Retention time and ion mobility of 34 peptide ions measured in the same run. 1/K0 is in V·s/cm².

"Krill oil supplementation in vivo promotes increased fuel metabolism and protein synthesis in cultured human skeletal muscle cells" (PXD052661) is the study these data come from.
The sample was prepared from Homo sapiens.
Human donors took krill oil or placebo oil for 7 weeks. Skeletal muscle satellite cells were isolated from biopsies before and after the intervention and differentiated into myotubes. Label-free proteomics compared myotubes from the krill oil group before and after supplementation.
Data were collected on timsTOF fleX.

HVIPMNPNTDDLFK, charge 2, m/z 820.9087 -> 1/K0 0.954, RT 29.3 min
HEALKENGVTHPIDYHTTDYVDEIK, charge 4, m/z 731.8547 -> 1/K0 0.911, RT 22.3 min
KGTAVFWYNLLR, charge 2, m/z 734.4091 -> 1/K0 0.934, RT 39.1 min
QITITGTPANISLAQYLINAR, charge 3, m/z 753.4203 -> 1/K0 0.916, RT 51.6 min
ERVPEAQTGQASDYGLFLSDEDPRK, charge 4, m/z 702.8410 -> 1/K0 0.865, RT 27.0 min
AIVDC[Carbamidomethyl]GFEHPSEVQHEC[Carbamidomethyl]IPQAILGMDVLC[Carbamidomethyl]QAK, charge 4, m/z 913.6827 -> 1/K0 1.000, RT 44.5 min
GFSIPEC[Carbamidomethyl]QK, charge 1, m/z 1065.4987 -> 1/K0 1.272, RT 18.7 min
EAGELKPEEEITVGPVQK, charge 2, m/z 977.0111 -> 1/K0 1.088, RT 23.6 min
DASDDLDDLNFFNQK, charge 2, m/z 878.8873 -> 1/K0 0.992, RT 43.9 min
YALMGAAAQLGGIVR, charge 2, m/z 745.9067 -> 1/K0 0.927, RT 40.1 min
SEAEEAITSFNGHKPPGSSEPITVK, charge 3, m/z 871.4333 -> 1/K0 0.936, RT 24.0 min
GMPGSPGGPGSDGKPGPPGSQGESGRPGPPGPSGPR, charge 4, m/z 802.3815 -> 1/K0 0.934, RT 15.4 min
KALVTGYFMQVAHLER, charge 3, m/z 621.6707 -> 1/K0 0.862, RT 32.2 min
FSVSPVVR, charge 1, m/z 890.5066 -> 1/K0 1.250, RT 21.4 min
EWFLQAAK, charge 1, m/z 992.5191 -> 1/K0 1.269, RT 28.9 min
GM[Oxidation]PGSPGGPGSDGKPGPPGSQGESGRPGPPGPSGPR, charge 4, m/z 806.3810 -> 1/K0 0.941, RT 13.0 min
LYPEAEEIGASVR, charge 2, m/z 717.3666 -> 1/K0 0.896, RT 25.3 min
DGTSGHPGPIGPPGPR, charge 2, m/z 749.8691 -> 1/K0 0.889, RT 13.6 min
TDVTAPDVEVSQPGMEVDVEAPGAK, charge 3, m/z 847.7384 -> 1/K0 0.897, RT 33.6 min
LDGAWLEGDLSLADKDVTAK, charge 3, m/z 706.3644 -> 1/K0 0.876, RT 39.9 min
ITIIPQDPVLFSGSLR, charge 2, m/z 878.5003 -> 1/K0 0.992, RT 48.6 min
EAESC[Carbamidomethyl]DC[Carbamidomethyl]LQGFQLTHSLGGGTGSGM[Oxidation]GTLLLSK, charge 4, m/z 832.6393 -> 1/K0 0.961, RT 38.5 min
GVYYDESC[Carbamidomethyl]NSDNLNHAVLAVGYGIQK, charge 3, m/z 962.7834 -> 1/K0 0.946, RT 33.8 min
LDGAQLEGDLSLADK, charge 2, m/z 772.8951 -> 1/K0 0.934, RT 32.4 min
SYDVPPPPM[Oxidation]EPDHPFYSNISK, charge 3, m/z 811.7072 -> 1/K0 0.854, RT 27.6 min
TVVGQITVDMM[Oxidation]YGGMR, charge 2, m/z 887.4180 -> 1/K0 0.984, RT 33.1 min
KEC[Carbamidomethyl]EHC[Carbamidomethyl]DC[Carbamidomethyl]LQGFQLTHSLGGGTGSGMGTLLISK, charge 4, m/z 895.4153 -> 1/K0 0.879, RT 35.2 min
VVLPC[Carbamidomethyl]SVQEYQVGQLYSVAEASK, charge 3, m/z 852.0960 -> 1/K0 0.986, RT 42.1 min
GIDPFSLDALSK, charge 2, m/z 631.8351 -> 1/K0 0.853, RT 41.6 min
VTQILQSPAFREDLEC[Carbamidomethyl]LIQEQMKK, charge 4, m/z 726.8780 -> 1/K0 0.864, RT 46.4 min
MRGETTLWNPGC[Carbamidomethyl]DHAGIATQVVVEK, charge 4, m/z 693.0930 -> 1/K0 0.865, RT 28.3 min
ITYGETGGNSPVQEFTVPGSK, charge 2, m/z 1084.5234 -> 1/K0 1.068, RT 30.6 min
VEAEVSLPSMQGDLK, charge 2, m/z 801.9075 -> 1/K0 0.950, RT 31.4 min
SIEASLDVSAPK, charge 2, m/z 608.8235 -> 1/K0 0.873, RT 23.8 min